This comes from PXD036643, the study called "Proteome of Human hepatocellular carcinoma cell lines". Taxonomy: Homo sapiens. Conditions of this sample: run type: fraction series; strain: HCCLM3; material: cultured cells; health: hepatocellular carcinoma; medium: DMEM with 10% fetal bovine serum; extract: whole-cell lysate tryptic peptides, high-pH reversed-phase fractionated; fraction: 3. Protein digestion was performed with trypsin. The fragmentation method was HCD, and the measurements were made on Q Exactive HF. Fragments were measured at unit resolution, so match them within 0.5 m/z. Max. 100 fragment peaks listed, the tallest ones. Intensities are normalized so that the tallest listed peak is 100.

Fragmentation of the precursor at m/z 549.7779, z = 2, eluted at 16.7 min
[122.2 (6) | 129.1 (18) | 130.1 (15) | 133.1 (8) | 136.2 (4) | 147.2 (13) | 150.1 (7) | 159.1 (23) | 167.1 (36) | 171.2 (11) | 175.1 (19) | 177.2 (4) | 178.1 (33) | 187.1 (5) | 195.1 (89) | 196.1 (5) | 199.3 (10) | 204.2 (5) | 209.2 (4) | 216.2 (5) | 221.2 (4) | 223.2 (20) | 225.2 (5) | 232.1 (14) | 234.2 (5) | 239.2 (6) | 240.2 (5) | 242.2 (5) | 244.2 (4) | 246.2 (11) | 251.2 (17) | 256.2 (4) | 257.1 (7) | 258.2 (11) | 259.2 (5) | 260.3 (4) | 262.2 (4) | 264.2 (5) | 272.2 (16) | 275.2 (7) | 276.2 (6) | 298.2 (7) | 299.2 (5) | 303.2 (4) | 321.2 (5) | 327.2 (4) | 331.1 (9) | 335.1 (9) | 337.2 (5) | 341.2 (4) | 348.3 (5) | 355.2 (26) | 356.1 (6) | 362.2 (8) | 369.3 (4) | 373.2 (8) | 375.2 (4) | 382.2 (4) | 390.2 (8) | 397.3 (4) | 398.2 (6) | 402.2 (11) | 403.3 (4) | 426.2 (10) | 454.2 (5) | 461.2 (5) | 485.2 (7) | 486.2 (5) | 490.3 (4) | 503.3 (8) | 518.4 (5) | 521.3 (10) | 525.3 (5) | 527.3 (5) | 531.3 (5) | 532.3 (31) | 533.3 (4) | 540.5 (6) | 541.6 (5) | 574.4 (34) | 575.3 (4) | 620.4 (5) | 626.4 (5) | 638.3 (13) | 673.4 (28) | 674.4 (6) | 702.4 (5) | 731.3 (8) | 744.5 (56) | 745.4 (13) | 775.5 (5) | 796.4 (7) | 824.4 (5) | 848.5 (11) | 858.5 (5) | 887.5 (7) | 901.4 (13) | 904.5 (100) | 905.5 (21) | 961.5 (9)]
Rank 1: GHC[Carbamidomethyl]AVAINTR
ID confidence: 99%
PTMs: carbamidomethylation on C3; Chemical formula: C44H75N17O14S; Theoretical neutral mass: 1097.5400 Da; Error: +1.1 ppm; Cleavages seen: 9 of 9; Protein match: Host cell factor 1 (HCFC1, P51610); Peptide ends: one end was not made by the enzyme
Matched peaks:
175.1,y1
276.2,y2
390.2,y3
503.3,y4
574.4,y5
673.4,y6
744.5,y7
904.5,y8
521.3,y9 2+
195.1,b2
355.2,b3
426.2,b4
525.3,b5
258.2,y2-H2O
887.5,y8-NH3
177.2,b2-H2O
167.1,a2
327.2,a3
398.2,a4
356.1,b3 iso1
575.3,y5 iso1
674.4,y6 iso1
745.4,y7 iso1
905.5,y8 iso1